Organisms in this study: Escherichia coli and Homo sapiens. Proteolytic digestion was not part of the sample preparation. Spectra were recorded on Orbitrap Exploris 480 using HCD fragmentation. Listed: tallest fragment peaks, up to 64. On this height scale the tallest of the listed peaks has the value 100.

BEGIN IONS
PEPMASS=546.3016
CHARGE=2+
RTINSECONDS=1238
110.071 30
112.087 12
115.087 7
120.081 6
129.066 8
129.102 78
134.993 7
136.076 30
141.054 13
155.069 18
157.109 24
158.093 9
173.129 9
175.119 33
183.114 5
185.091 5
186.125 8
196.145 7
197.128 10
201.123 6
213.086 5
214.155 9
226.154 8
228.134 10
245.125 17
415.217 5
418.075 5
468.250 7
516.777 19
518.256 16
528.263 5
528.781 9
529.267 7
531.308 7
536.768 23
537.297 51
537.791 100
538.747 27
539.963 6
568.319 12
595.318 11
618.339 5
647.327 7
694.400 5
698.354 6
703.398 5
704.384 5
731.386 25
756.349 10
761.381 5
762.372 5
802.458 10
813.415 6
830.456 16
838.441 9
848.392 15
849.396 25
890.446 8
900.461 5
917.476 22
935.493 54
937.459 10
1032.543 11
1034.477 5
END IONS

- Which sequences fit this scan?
  RPGSVAYVSR
Confidence: 0.99
Runners-up: none

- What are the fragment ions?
  112.09 = imm(R-NH3) | 136.08 = imm(Y) | 157.11 = y1-H2O | 158.09 = y1-NH3 | 175.12 = y1 | 245.13 = y2-NH3 | 468.25 = y9++ | 537.30 = prec-H2O++ | 537.79 = prec-NH3++ | 568.32 = b6 | 595.32 = y5 | 731.39 = b7 | 802.46 = a8 | 813.42 = b8-NH3 | 830.46 = b8 | 838.44 = y8 | 900.46 = b9-NH3 | 917.48 = b9 | 935.49 = y9

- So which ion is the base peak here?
  At m/z 537.791: prec-NH3++, corresponding to the whole peptide after loss of ammonia.

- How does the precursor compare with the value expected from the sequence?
  Theory gives m/z 546.3014; the error is then +0.3 ppm.